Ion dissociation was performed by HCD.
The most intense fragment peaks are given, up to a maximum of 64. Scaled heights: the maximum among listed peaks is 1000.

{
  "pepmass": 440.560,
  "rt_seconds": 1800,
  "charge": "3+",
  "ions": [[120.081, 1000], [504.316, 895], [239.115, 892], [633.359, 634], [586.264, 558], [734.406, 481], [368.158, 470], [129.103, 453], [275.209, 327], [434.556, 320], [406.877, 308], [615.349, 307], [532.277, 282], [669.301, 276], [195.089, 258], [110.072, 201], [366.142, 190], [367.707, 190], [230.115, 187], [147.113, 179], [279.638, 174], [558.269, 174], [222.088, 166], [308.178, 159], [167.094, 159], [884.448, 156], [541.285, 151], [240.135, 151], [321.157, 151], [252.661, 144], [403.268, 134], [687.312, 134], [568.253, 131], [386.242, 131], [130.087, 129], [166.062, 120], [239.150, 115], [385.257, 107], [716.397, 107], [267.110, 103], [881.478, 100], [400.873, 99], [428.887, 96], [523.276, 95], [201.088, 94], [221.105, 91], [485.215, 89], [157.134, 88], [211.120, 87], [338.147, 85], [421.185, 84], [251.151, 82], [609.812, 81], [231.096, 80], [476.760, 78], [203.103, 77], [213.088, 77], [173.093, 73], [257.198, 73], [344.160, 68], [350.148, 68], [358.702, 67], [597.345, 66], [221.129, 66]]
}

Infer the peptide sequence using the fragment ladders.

The neutral mass of the precursor (m/z 440.560, 3+) is 1318.658 Da.

The y ions, taken from the C-terminus, build up from water plus a proton (19.018):
y1 147.113: +128.095 = K
y2 275.209: +128.096 = K
y3 403.268: +128.059 = Q
y4 504.316: +101.048 = T
y5 633.359: +129.043 = E
y6 734.406: +101.047 = T
y7 881.478: +147.072 = F
Beyond the last y ion, up to the whole peptide (MH+): 438.19 = an unassigned stretch

The b series is read from the N-terminus and starts from a proton (1.007):
b2 239.115: +238.108 = tentatively H + T, order unknown
b3 368.158: +129.043 = E
b5 586.264: +218.106 = tentatively A + F, order unknown
b6 687.312: +101.048 = T

Across the two ladders, b 368.158 to the complement of y 881.478: 71.04 = A

Combined: (238.108 Da)EAFTETQKK. These steps give only the mass of each gap.

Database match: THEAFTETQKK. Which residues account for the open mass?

Gap 238.108 -> TH (238.107)
Its calculated mass is 1318.652 Da, and the precursor gives 1318.658.

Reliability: 0.99
Marked peaks: 110.072 is immonium H, 120.081 is immonium F, 129.103 is y1-18, 130.087 is y1-17, 147.113 is y1, 173.093 is internal EA-28, 201.088 is internal EA, 211.120 is a2, 221.105 is b2-18, 230.115 is internal TQ, 239.115 is b2, 252.661 is y4^2+, 257.198 is y2-18, 267.110 is internal HE, 275.209 is y2, 308.178 is y5-18^2+, 338.147 is internal HEA, 344.160 is b6^2+, 350.148 is b3-18, 358.702 is y6-18^2+, 367.707 is y6^2+, 368.158 is b3, 385.257 is y3-18, 386.242 is y3-17, 403.268 is y3, 406.877 is y10^3+, 421.185 is b4-18, 434.556 is parent-18^3+, 476.760 is y8^2+, 485.215 is internal HEAF, 504.316 is y4, 532.277 is y9-18^2+, 541.285 is y9^2+, 558.269 is a5, 568.253 is b5-18, 586.264 is b5, 609.812 is y10^2+, 615.349 is y5-18, 633.359 is y5, 669.301 is b6-18, 687.312 is b6, 716.397 is y6-18, 734.406 is y6, 881.478 is y7